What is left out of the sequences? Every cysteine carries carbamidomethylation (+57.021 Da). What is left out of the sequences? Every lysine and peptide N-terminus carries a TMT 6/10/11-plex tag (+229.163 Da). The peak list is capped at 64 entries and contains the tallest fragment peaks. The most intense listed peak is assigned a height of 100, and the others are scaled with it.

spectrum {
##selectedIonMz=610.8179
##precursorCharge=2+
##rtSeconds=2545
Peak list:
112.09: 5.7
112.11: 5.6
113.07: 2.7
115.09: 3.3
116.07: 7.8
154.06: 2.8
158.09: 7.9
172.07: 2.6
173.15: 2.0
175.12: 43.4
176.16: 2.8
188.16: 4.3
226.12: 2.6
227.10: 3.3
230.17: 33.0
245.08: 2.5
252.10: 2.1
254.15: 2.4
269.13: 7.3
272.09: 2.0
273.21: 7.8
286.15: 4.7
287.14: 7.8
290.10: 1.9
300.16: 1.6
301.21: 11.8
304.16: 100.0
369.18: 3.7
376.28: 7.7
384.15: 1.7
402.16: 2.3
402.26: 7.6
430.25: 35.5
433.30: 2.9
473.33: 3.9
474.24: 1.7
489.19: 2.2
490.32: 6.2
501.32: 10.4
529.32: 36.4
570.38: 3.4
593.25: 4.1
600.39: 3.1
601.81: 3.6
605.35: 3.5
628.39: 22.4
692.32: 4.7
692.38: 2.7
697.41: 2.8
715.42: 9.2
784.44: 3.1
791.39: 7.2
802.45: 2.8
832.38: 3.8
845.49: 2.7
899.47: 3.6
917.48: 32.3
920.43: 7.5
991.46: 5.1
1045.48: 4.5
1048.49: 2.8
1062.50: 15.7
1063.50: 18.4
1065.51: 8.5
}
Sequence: AEVVSSDER
Estimated confidence: confident, 99%
Mods: only the fixed ones
Theoretical neutral mass: 1219.6247 Da
Precursor mass error: -2.9 ppm
Backbone bonds with an ion: 8 of 8
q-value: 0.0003
Protein match: Pentafunctional AROM polypeptide (ARO1, P08566)
Location: 259-267
Taxon: Saccharomyces cerevisiae
Marked peaks: 112.09 -> immonium R-NH3 | 158.09 -> y1-NH3 | 175.12 -> y1 | 230.17 -> intact tag | 245.08 -> internal-DE | 272.09 -> internal-SSD-H2O | 273.21 -> a1 | 286.15 -> y2-H2O | 287.14 -> y2-NH3 | 290.10 -> internal-SSD | 301.21 -> b1 | 304.16 -> y2 | 402.16 -> y3-NH3 | 402.26 -> a2 | 430.25 -> b2 | 489.19 -> y4-NH3 | 501.32 -> a3 | 529.32 -> b3 | 593.25 -> y5 | 600.39 -> a4 | 601.81 -> prec-H2O++ | 628.39 -> b4 | 692.32 -> y6 | 697.41 -> b5-H2O | 715.42 -> b5 | 784.44 -> b6-H2O | 791.39 -> y7 | 802.45 -> b6 | 899.47 -> b7-H2O | 917.48 -> b7 | 920.43 -> y8

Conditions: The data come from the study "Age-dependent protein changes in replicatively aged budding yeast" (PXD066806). In terms of species, the sample is from Saccharomyces cerevisiae. Nuclei isolated with a kit, bead-beaten in urea buffer, reduced, alkylated, methanol/chloroform precipitated, trypsin digested, C18 desalted, TMT labelled and pooled; nano C18 LC, 2 h gradient, Q Exactive HF-X, HCD MS2. The sample: strain: BY4743 (diploid); material: isolated nuclei. The proteins underwent trypsin digestion.